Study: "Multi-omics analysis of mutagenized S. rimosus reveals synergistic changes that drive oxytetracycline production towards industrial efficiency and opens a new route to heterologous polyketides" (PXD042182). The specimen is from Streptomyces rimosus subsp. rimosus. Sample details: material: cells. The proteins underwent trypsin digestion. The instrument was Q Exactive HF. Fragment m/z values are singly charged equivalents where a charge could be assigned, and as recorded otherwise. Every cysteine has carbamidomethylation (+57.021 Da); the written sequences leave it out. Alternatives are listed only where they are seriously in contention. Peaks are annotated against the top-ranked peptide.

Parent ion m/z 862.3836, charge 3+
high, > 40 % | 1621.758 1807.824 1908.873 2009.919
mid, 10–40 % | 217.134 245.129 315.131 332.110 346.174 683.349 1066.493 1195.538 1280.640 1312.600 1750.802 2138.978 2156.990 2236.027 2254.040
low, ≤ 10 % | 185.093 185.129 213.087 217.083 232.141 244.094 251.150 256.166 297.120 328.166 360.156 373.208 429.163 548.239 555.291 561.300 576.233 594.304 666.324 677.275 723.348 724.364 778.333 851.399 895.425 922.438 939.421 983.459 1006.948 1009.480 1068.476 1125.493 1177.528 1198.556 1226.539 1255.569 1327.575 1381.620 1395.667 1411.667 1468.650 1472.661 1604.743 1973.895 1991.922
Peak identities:
185.093	internal-DP-CO
213.087	internal-DP
217.083	b(2)+
217.134	internal-PF-CO
244.094	internal-DQ
245.129	internal-PF
332.110	b(3)+
360.156	internal-DPF
429.163	b(4)+
548.239	a(5)+
555.291	y(5)+
576.233	b(5)+
666.324	y(6)-NH3+
677.275	b(6)+
683.349	y(6)+
778.333	b(7)+
895.425	y(8)+
1280.640	y(12)+
1395.667	y(13)+
1604.743	y(15)-NH3+
1621.758	y(15)+
1750.802	y(16)+
1807.824	y(17)+
1908.873	y(18)+
1991.922	y(19)-H2O+
2009.919	y(19)+
2138.978	y(20)-H2O+
2156.990	y(20)+
2236.027	y(21)-H2O+
2254.040	y(21)+
Candidate: TDDPFTTGEPEDAASRPDQPPADR
Certainty: 0.99
PTMs: none
Precursor mass error: -0.9 ppm
Share of listed intensity explained: 71%
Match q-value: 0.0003
Organism: Streptomyces rimosus